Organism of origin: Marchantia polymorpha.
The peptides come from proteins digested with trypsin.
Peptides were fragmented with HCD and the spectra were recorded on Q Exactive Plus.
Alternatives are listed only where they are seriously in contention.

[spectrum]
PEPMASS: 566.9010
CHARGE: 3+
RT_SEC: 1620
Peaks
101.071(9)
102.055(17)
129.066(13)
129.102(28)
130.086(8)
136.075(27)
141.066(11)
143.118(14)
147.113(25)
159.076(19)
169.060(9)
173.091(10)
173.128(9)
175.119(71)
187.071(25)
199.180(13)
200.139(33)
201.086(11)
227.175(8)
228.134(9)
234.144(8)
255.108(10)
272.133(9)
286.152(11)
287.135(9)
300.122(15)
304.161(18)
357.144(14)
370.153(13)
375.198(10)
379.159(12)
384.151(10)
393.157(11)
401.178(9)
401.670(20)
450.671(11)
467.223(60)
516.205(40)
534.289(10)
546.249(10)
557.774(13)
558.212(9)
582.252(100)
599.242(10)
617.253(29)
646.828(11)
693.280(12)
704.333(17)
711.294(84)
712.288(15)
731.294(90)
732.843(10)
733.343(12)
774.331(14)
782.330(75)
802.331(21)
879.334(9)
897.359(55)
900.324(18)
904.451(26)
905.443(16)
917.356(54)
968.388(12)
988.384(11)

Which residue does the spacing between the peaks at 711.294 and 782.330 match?
Taking the difference yields 71.036, in agreement with alanine (A), residue mass 71.037.

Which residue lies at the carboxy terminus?
Arginine (R).

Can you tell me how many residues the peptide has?
Residues: 14.

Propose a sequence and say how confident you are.
DREDTNADAEDYER (almost certain, 99%)

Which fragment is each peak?
175.12 -> y1+ | 304.16 -> y2+ | 467.22 -> y3+ | 582.25 -> y4+ | 711.29 -> y5+ | 782.33 -> y6+ | 897.36 -> y7+ | 968.39 -> y8+ | 272.13 -> b2+ | 401.18 -> b3+ | 516.21 -> b4+ | 617.25 -> b5+ | 731.29 -> b6+ | 802.33 -> b7+ | 401.67 -> b7++ | 917.36 -> b8+ | 286.15 -> y2-H2O+ | 287.14 -> y2-NH3+ | 693.28 -> y5-H2O+ | 255.11 -> b2-NH3+ | 384.15 -> b3-NH3+ | 599.24 -> b5-H2O+ | 300.12 -> b5-H2O++ | 357.14 -> b6-H2O++ | 393.16 -> b7-NH3++ | 900.32 -> b8-NH3+ | 450.67 -> b8-NH3++ | 774.33 -> a7+ | 159.08 -> int(AD-CO) | 173.09 -> int(AE-CO) | 187.07 -> int(AD) | 201.09 -> int(AE) | 102.06 -> E immonium | 136.08 -> Y immonium

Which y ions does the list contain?
y1, y2, y3, y4, y5, y6, y7 and y8.

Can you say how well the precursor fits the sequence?
+2.7 ppm, based on a calculated m/z of 566.8994.

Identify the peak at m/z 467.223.
That's y3+ at m/z 467.223, in other words the last 3 residues (YER), charge 1+.

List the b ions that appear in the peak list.
b2, b3, b4, b5, b6, b7 and b8.